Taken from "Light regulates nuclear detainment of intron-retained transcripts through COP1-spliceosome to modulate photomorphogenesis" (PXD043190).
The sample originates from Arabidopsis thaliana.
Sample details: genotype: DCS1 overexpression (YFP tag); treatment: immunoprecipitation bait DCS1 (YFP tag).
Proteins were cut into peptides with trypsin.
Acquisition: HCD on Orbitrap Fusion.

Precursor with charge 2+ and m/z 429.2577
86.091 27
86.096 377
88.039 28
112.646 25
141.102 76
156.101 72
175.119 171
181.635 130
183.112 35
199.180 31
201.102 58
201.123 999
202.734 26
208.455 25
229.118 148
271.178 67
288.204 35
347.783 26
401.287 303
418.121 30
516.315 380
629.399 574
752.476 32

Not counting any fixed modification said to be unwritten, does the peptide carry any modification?
Negative.

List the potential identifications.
{"LDLDLIR": "85%", "DLEVLLR": "10%"}
More than one sequence is compatible with the scan.

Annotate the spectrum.
| m/z | ion |
|---|---|
| 201.123 | a2 |
| 629.399 | y5 |
| 516.315 | y4 |
| 86.096 | imm. L/I |
| 401.287 | y3 |
| 175.119 | y1 |
| 229.118 | b2 |
| 271.178 | y2-NH3 |
| 288.204 | y2 |
| 88.039 | imm. D |

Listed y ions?
y1, y2, y3, y4 and y5.

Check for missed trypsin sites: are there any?
None were missed.

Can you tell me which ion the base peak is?
m/z 201.123 corresponds to a2, i.e. the first 2 residues (LD), charge 1+, minus CO.